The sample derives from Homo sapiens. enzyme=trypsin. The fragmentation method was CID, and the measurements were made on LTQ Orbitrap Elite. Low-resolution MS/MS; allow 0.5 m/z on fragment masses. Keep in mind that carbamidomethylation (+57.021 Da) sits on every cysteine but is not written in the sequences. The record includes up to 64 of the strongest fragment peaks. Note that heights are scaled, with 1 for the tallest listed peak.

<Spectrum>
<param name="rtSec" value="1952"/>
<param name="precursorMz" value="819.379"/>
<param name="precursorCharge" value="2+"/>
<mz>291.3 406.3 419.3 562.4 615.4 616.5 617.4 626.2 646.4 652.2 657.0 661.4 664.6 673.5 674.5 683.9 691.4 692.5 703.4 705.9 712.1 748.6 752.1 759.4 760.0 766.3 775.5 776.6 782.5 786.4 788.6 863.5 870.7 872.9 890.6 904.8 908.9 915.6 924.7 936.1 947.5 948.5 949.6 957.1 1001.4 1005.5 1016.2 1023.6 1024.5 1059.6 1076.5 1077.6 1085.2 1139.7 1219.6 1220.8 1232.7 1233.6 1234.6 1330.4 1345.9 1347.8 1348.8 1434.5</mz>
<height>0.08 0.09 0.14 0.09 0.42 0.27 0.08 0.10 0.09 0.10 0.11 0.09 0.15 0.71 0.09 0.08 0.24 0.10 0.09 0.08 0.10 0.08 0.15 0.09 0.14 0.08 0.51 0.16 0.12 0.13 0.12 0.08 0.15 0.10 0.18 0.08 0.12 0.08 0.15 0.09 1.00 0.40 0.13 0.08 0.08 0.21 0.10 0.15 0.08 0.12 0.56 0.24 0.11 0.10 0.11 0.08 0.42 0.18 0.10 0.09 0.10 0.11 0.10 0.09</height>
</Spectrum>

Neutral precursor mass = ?
1636.743 Da. Working: subtract the proton mass 1.00728 from the m/z, then multiply by 2.

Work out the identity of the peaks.
291.3 [y3] | 406.3 [b3] | 419.3 [y4] | 562.4 [b4] | 615.4 [y6] | 673.5 [y12^2] | 691.4 [b5] | 692.5 [b5 isotope] | 748.6 [b6] | 775.5 [y7] | 776.6 [y7 isotope] | 863.5 [b7] | 890.6 [y8] | 947.5 [y9] | 948.5 [y9 isotope] | 1005.5 [b8-18] | 1023.6 [b8] | 1024.5 [b8 isotope] | 1076.5 [y10] | 1077.6 [y10 isotope] | 1219.6 [b10] | 1232.7 [y11] | 1233.6 [y11 isotope] | 1345.9 [y12] | 1347.8 [b11] | 1348.8 [b11 isotope]

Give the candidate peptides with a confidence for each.
1) YEIK(fo)EGDCPVQSGK | 90%